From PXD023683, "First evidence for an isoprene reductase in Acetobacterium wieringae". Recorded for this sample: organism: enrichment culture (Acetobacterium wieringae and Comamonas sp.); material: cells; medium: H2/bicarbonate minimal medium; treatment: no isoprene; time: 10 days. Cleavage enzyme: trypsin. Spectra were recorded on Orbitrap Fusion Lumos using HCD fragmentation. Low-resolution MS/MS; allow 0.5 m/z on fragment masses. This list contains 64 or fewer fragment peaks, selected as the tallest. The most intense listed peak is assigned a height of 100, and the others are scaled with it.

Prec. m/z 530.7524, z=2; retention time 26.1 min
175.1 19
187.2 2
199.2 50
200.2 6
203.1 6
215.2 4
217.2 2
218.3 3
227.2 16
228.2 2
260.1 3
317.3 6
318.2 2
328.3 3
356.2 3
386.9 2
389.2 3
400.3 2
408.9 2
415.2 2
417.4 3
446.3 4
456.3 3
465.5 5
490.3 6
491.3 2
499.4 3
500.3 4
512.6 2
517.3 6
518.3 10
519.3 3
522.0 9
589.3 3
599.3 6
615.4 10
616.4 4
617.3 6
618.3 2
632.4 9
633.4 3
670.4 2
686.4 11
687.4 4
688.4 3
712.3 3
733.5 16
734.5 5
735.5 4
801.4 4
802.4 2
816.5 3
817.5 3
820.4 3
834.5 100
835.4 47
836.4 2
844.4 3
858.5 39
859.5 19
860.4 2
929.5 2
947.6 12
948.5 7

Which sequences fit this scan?
AMGDAPEEIK
Probability correct: 99%

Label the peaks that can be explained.
y3 +EIK at 389.2; y4 +E at 518.3; y5 +P at 615.4; y6 +A at 686.4; y8 +GD at 858.5; b2 +AM at 203.1; b5 +GDA at 446.3; y4-H2O at 500.3; a2 at 175.1; parent-H2O^2 at 522.0; y4 13C at 519.3; y5 13C at 616.4; y6 13C at 687.4; y8 13C at 859.5